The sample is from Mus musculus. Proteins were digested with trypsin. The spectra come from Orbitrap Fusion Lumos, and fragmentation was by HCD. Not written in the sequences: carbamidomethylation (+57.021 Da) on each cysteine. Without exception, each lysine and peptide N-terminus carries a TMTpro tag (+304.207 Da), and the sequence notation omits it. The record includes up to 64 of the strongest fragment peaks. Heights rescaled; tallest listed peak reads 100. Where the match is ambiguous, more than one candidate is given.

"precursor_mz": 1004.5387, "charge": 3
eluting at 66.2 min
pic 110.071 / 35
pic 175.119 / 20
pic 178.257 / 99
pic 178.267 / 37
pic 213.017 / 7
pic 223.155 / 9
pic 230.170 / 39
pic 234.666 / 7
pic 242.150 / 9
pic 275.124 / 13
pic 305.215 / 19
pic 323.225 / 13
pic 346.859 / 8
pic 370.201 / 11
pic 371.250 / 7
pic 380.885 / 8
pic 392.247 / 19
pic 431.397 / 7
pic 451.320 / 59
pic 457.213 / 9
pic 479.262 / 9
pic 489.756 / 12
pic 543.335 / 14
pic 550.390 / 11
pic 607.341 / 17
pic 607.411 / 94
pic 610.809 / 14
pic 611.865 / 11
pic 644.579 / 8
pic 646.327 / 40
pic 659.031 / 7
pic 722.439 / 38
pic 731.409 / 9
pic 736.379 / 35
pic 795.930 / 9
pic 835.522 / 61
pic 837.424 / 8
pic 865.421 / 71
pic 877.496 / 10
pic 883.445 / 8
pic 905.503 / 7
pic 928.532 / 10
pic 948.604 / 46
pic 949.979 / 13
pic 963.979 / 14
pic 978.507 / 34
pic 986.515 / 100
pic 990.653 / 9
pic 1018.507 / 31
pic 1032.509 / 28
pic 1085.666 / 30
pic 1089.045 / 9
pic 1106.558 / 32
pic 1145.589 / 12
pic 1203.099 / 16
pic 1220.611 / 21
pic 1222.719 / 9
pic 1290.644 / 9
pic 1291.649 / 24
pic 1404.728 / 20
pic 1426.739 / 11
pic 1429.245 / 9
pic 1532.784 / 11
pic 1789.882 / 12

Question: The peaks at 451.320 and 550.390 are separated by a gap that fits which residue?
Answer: A residue mass of 99.068, that of valine (V), matches the observed gap of 99.070.

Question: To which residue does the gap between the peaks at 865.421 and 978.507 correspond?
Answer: The spacing of 113.086 matches leucine or isoleucine (L/I), whose residue mass is 113.084.

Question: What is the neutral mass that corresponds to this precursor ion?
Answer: Computed: 3010.594 Da. Method: (m/z − 1.00728) × 3.

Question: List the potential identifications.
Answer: SSQEELQNALQQEHHIIDGVK [99%]

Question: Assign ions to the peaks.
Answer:
| m/z | ion |
|---|---|
| 110.07 | immonium H |
| 242.15 | LQ internal |
| 275.12 | HH internal |
| 305.22 | tag ion |
| 392.25 | b1+ |
| 451.32 | y1+ |
| 479.26 | HIID internal |
| 543.34 | y7++ |
| 550.39 | y2+ |
| 607.34 | b3+ |
| 607.41 | y3+ |
| 611.87 | y8++ |
| 722.44 | y4+ |
| 731.41 | y10-H2O++ |
| 736.38 | b4+ |
| 795.93 | y11-NH3++ |
| 835.52 | y5+ |
| 837.42 | a5+ |
| 865.42 | b5+ |
| 948.60 | y6+ |
| 963.98 | b14++ |
| 978.51 | b6+ |
| 1032.51 | b15++ |
| 1085.67 | y7+ |
| 1089.05 | b16++ |
| 1106.56 | b7+ |
| 1145.59 | b17++ |
| 1203.10 | b18++ |
| 1220.61 | b8+ |
| 1222.72 | y8+ |
| 1291.65 | b9+ |
| 1404.73 | b10+ |
| 1532.78 | b11+ |
| 1789.88 | b13+ |

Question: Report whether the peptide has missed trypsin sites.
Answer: There are none.

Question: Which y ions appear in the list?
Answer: y1, y2, y3, y4, y5, y6, y7 and y8.

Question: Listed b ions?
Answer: b1, b3, b4, b5, b6, b7, b8, b9, b10, b11, b13, b14, b15, b16, b17 and b18.